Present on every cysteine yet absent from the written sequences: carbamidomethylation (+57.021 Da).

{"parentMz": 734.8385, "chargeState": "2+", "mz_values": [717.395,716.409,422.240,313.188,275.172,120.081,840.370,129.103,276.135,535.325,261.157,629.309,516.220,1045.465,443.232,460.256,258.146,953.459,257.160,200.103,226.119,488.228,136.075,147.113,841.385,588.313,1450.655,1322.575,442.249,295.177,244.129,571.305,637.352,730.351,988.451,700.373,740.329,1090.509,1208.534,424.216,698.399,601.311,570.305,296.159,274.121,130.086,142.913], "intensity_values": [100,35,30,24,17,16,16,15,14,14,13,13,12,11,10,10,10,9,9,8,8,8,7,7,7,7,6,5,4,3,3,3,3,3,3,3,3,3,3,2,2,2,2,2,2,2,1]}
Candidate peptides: {"FGSSHITEEGYNK": 0.99}
PTMs: none
Calculated monoisotopic mass: 1467.6630 Da
Precursor mass error: -0.4 ppm
Backbone bonds with an ion: 8 of 12
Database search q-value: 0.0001
Species: Trichoplusia ni
Measured neutral mass: 1467.662 Da
Residues whose order the peaks leave open: F1-S4
Ions assigned: Imm-F 120.081; y1-18 129.103; y1-17 130.086; Imm-Y 136.075; y1 147.113; y2-17 244.129; y2 261.157; b3-18 274.121; y3 424.216; a5 488.228; b5 516.220; a6 601.311; b6 629.309; b7 730.351; y7 840.370; b8-18 841.385; y8 953.459; b9 988.451; b10 1045.465; y9 1090.509; b11 1208.534; b12 1322.575

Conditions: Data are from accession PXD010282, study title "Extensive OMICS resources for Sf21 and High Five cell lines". Organisms in this study: Spodoptera frugiperda and Trichoplusia ni. Experimental condition: strain: High Five; material: cells; extract: tryptic peptides, high pH reversed-phase prefractionated; method: MaxQuant Andromeda peak list, HCD FTMS. The sample was digested using trypsin. Processing: isotope clusters collapsed and converted to charge 1; other peaks left as measured.